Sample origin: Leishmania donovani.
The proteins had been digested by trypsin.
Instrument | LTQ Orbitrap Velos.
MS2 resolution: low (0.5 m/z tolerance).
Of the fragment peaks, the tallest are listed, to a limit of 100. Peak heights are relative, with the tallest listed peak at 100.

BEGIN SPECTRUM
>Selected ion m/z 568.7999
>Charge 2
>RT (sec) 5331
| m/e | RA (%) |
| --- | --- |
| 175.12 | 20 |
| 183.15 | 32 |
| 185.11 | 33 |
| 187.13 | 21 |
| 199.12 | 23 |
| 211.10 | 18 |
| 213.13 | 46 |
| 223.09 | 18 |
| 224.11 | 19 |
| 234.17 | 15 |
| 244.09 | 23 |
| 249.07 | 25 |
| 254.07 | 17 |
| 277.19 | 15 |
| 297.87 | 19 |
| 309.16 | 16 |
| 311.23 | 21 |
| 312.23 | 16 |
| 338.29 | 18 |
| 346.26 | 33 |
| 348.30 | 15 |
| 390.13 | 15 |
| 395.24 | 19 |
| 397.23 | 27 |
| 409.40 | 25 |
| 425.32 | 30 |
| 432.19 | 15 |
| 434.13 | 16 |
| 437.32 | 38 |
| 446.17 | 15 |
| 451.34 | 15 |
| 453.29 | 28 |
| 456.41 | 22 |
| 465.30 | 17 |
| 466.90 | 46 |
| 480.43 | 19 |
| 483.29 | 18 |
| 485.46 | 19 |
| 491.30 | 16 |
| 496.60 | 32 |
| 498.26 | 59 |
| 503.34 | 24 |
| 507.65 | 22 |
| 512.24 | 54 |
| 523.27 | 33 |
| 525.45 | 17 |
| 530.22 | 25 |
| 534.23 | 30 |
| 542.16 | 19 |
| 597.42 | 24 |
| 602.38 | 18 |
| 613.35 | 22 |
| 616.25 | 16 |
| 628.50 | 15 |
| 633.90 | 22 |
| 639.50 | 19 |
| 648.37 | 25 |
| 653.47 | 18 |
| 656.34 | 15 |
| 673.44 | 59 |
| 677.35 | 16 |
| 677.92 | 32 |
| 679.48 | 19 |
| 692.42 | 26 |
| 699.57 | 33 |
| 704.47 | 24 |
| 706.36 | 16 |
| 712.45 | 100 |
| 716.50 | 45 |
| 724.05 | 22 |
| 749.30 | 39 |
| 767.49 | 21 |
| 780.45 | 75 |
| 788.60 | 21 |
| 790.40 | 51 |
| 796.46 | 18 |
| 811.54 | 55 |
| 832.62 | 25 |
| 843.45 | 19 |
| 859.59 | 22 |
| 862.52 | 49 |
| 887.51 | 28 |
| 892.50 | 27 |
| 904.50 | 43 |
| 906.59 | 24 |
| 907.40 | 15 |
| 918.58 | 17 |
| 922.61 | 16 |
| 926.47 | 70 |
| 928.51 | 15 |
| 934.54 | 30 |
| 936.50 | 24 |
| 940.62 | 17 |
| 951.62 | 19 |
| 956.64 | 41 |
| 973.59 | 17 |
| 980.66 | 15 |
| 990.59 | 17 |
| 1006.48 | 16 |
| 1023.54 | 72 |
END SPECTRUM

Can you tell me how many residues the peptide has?
It contains 10 residues.

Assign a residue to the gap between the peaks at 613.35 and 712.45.
It works out to 99.10, which fits valine (V) (residue mass 99.07).

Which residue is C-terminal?
Residue: lysine (K).

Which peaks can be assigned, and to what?
234.17 [y2 +SK], 498.26 [y4 +TY], 613.35 [y5 +D], 712.45 [y6 +V], 811.54 [y7 +V], 926.47 [y8 +D], 1023.54 [y9 +P], 512.24 [y9(2+)], 211.10 [b2 +IP], 425.32 [b4 +DV], 990.59 [b9], 1006.48 [y9-NH3], 183.15 [a2], 397.23 [y3 or a4]

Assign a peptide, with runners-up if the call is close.
1) IPDVVDTYSK - near certain

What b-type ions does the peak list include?
b2, b4 and b9.

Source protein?
Intraflagellar_transport_protein_52_putative/Gene DB:LmjF.19.0320 (LDHU3_19.0370, A0A6J8FDI2), residues 403 to 412 (not unique: other genes encoding it, 4).